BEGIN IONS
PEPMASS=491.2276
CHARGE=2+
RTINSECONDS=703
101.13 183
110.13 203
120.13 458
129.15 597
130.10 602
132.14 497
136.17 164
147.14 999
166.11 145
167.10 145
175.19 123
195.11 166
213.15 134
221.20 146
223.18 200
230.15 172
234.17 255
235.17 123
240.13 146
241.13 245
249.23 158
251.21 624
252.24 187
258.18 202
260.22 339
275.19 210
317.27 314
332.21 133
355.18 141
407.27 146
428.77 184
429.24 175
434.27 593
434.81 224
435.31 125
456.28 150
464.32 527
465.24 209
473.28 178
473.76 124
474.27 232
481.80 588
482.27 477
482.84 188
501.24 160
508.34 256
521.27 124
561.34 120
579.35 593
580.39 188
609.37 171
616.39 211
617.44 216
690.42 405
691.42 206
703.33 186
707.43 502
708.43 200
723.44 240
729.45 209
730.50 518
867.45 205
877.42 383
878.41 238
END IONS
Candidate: NC(cam)QDFGIK
Posterior probability: 0.99
Not ruled out: nothing close
PTMs: carbamidomethylation on C2 | Chemical formula: C41H64N12O14S | Theoretical neutral mass: 980.4386 Da | Mass error: +2.1 ppm | Share of listed intensity explained: 40% | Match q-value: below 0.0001 | Organism: Nitrosopumilus maritimus | Residues the ladder does not order: none
Assigned peaks:
* 147.14 = y1
* 129.15 = y1-H2O
* 434.27 = y7^2
* 579.35 = y5
* 481.80 = parent-H2O^2
* 464.32 = y4
* 707.43 = y6
* 120.13 = F immonium
* 260.22 = y2
* 317.27 = y3
* 275.19 = b2
* 465.24 = y4+i
* 867.45 = y7
* 258.18 = b2-NH3
* 708.43 = y6+i
* 580.39 = y5+i
* 501.24 = b4-NH3
* 561.34 = y5-H2O

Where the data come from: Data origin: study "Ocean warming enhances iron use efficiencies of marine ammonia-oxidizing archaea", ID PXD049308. Derived from Nitrosopumilus maritimus SCM1. Experimental condition: strain: SCM1; material: whole cells; medium: trace metal clean medium with 1 mM ammonia. The sample was digested using trypsin. Instrument for these spectra: Orbitrap Fusion. Fragment masses are of low resolution, good to about 0.5 m/z.